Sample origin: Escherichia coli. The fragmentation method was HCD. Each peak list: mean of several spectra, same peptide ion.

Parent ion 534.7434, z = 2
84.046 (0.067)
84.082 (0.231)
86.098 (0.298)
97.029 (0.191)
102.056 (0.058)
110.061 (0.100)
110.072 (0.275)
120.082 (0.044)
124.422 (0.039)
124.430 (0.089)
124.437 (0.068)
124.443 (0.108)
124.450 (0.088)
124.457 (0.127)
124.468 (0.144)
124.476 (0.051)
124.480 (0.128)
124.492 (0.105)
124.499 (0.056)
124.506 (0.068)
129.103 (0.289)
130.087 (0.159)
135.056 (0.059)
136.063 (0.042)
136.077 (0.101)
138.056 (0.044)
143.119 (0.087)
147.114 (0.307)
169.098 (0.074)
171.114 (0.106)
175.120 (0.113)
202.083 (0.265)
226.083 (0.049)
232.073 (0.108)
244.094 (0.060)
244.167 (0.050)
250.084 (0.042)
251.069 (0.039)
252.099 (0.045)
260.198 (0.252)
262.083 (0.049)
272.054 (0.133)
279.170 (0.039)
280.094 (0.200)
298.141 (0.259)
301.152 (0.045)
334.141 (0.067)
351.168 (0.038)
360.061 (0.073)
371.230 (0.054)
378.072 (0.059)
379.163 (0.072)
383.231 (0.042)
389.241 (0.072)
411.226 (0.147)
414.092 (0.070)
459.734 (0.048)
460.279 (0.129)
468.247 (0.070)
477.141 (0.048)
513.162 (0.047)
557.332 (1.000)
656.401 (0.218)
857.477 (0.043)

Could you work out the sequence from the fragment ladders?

The uncharged mass of the precursor at m/z 534.7434 (2+) is 1067.472 Da.

Stepping through the y ions from the C-terminus, beginning from water plus a proton (19.018):
y1 147.114: +128.096 = K
y2 260.198: +113.084 = L/I
y3 389.241: +129.043 = E
y4 460.279: +71.038 = A
y5 557.332: +97.053 = P
y6 656.401: +99.069 = V
From the end of the y ladder to the whole peptide (MH+): 412.08 = an unresolved gap

These singly charged ions give only part of the sequence: [412.08 Da]VPAELK. Any L could be I.

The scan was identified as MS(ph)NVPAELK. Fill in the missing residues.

- MS(ph)N: calculated 412.082, observed 412.08
Calculated mass 1067.472 Da; observed 1067.472 Da.

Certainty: 0.99
Ions assigned:
| m/z | ion |
|---|---|
| 147.114 | y1 |
| 260.198 | y2 |
| 389.241 | y3 |
| 460.279 | y4 |
| 557.332 | y5 |
| 279.170 | y5(2+) |
| 656.401 | y6 |
| 129.103 | y1-H2O |
| 130.087 | y1-NH3 |
| 371.230 | y3-H2O |
| 298.141 | internal PAE |
| 411.226 | internal PAEL |
| 84.046 | imm. E-H2O |
| 84.082 | imm. K-NH3 |
| 86.098 | imm. L/I |
| 102.056 | imm. E |